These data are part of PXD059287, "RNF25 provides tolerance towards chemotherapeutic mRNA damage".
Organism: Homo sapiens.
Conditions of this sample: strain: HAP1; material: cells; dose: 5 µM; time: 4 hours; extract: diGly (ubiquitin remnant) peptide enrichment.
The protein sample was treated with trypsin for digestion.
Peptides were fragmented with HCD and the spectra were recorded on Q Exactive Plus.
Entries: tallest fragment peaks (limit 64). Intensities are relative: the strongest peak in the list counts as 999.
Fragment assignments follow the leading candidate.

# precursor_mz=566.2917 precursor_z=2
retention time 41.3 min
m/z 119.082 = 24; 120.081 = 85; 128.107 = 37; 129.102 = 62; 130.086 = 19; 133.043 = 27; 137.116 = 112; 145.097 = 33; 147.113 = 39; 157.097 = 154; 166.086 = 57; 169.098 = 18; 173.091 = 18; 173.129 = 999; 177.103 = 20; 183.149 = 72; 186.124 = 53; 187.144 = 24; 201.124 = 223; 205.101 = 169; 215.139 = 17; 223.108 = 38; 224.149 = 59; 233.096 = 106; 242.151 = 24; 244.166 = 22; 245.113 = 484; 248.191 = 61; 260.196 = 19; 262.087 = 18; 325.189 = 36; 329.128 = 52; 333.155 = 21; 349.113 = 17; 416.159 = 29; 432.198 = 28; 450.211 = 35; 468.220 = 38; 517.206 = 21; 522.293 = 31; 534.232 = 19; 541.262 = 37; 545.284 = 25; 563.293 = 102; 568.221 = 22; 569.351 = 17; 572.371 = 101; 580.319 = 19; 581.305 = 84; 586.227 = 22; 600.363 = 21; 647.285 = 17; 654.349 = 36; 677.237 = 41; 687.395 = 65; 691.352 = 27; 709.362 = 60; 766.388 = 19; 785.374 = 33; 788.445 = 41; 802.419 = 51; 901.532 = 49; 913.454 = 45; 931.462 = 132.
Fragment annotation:
120.081 → immonium F
166.086 → y1
173.129 → a2
201.124 → b2
223.108 → y2
333.155 → y3-H2O
468.220 → int(EDSK[Label:13C(6)15N(2)])
600.363 → y5
687.395 → y6
802.419 → y7
913.454 → y8-H2O
931.462 → y8
Likeliest peptide: TVEDSK[Label:13C(6)15N(2)]LQGF, 99%
Elemental formula: C43[13C]6H78N10[15N]2O18 | Precursor error: -0.9 ppm | Share of listed intensity explained: 40% | Backbone bonds with an ion: 6 of 9 | From protein: DNA polymerase epsilon subunit 2 (POLE2, P56282) | Protein positions: 518-527 | Stretches of unproven order: T1-V2, K6-Q8